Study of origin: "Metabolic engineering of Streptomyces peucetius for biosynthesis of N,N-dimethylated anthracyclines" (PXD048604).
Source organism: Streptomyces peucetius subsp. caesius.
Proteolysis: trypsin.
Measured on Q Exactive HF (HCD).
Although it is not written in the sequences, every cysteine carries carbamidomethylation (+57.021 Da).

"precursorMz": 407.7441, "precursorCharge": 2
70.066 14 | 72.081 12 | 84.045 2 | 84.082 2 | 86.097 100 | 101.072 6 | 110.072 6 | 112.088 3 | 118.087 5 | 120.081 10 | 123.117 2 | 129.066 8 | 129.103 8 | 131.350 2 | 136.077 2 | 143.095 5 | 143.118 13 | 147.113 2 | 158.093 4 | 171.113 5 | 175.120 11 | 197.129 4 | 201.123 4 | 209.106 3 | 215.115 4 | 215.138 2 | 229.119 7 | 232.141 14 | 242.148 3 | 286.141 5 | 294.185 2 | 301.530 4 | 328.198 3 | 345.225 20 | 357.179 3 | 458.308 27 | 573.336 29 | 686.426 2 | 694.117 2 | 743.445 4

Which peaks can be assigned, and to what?
y1 at 175.120, y3 at 345.225, y4 at 458.308, y5 at 573.336, y6 at 686.426, y7 at 743.445, b2 at 129.066, b3 at 242.148, b4 at 357.179, y1-NH3 at 158.093, y3-NH3 at 328.198, a2 at 101.072, int(GL-CO) at 143.118, int(GL) at 171.113, int(LD-CO) at 201.123, int(LD) at 229.119, int(GLD) at 286.141, immonium V at 72.081, immonium L/I at 86.097, immonium R-NH3 at 112.088

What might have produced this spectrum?
AGLDIAVR
Certainty: 98%
Next best: none in contention

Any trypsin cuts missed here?
It has none.